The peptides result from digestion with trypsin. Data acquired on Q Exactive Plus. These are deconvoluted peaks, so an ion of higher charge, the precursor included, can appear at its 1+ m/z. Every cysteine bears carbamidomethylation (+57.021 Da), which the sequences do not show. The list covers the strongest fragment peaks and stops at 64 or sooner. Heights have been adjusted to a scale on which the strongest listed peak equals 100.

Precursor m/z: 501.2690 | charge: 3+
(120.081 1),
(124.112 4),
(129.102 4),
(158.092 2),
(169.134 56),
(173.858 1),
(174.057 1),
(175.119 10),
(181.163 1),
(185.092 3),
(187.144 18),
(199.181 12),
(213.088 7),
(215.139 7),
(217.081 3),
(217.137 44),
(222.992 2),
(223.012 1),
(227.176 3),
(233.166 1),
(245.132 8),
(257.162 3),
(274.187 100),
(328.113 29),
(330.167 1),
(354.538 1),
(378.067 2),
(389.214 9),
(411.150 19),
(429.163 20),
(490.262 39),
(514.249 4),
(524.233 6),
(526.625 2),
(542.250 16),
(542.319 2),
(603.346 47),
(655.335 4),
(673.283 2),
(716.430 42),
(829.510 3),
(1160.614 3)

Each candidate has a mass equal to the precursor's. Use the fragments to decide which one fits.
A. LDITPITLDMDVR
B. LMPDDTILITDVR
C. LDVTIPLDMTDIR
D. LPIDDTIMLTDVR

LMPDDTILITDVR, choice B. Ion types: b and y; matched: 4 for A, 10 for B, 2 for C and 6 for D.

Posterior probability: 0.99
Matched peaks: 158.092 y1-NH3; 175.119 y1; 185.092 int. PD-CO; 187.144 int. TI-CO; 199.181 int. IL-CO; 213.088 int. PD; 215.139 int. TI; 217.081 int. DT; 217.137 a2; 227.176 int. IL; 245.132 b2; 257.162 y2-NH3; 274.187 y2; 328.113 int. PDD; 330.167 int. DTI; 389.214 y3; 429.163 int. PDDT; 490.262 y4; 542.250 int. PDDTI; 603.346 y5; 673.283 b6; 716.430 y6; 829.510 y7; 1160.614 y10